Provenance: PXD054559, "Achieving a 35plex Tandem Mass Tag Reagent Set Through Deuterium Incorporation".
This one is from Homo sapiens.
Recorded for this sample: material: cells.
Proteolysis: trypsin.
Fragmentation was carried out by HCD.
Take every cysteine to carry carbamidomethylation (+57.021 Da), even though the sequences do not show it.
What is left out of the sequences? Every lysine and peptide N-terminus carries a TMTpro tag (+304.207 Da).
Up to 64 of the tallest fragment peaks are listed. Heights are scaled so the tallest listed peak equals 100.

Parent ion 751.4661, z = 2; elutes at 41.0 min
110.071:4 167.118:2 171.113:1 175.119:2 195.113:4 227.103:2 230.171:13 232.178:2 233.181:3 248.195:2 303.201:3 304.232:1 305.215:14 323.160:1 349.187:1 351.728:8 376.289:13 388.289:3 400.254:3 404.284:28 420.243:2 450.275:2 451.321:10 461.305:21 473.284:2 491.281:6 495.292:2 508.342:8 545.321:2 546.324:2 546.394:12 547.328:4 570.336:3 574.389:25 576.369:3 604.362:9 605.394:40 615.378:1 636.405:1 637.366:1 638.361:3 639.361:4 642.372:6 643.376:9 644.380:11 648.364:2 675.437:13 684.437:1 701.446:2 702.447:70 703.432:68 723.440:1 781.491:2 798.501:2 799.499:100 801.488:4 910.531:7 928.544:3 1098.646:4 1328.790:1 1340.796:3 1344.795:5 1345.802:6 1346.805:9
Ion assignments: 451.321 y1, 508.342 y2, 605.394 y3, 702.447 y4, 351.728 y4^2, 799.499 y5, 400.254 y5^2, 928.544 y6, 1098.646 y8, 404.284 b1, 461.305 b2, 574.389 b3, 703.432 b4, 684.437 y4-18, 910.531 y6-18, 376.289 a1, 546.394 a3, 675.437 a4, 167.118 int PP-28, 171.113 int GL, 195.113 int PP, 227.103 int EP, 349.187 int PPPG, 305.215 cleaved tag
ID: VGLEPPPGK
ID confidence: almost certain, 99%
Explained intensity: 76%
Bond coverage: 8 of 8
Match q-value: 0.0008
Taxon: Homo sapiens
Order not shown by the fragments: none